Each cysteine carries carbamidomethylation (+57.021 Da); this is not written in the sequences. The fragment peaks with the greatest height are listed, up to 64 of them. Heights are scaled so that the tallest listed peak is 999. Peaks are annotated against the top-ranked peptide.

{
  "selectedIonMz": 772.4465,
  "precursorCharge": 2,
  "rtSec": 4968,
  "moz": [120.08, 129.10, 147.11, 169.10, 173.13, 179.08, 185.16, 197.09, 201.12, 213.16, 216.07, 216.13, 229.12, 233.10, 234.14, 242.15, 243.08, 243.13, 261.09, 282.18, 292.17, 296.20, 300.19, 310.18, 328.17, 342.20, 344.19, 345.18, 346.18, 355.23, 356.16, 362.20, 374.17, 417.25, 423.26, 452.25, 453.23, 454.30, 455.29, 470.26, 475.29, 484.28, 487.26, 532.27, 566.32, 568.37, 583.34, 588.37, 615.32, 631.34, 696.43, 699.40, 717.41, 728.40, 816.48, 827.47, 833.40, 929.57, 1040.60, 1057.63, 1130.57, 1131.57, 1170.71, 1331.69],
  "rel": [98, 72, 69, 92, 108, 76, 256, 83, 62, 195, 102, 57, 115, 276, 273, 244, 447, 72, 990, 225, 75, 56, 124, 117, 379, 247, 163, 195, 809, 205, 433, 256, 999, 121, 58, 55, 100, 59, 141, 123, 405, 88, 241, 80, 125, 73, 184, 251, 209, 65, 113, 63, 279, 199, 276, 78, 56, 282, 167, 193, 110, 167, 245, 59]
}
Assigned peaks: 147.11 -> y1 +K, 234.14 -> y2 +S, 362.20 -> y3 +Q, 475.29 -> y4 +L, 588.37 -> y5 +I, 717.41 -> y6 +E, 816.48 -> y7 +V, 929.57 -> y8 +L, 1057.63 -> y9 +Q, 1170.71 -> y10 +L, 261.09 -> b2 +[Acetyl]-MS, 374.17 -> b3 +L, 487.26 -> b4 +L, 615.32 -> b5 +Q, 728.40 -> b6 +L, 827.47 -> b7 +V, 129.10 -> y1-H2O, 216.13 -> y2-H2O, 344.19 -> y3-H2O, 345.18 -> y3-NH3, 699.40 -> y6-H2O, 1040.60 -> y9-NH3, 243.08 -> b2-H2O, 356.16 -> b3-H2O, 233.10 -> a2, 346.18 -> a3, 173.13 -> int(SL-CO), 185.16 -> int(LV-CO), 201.12 -> int(SL), 213.16 -> int(LV), 229.12 -> int(VE), 242.15 -> int(LQ), 243.13 -> int(EI), 342.20 -> int(LVE), 355.23 -> int(LLQ), 454.30 -> int(LQLV), 455.29 -> int(LVEI), 470.26 -> int(QLVE), 484.28 -> int(EILQ)
Possible peptides:
1) [Acetyl]-MSLLQLVEILQSK	90%
Monoisotopic mass: 1542.8691 Da
Precursor error: +6.0 ppm
Cleavages seen: 11 of 12
From protein: Unconventional myosin-Ic (MYO1C, O00159)
Protein positions: 606-618
Protein's organism: Homo sapiens
Precursor neutral mass: 1542.878 Da
Residues the ladder does not order: M1-S2

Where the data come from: The analysed material came from Homo sapiens. Experimental condition: clinical group: histologically normal; time: adult; material: rectum; extract: SDS-PAGE gel protein fractionation; method: gel fractionation, LTQ Orbitrap Elite; fraction: 11. Digestion protease: trypsin. Frag. method: HCD.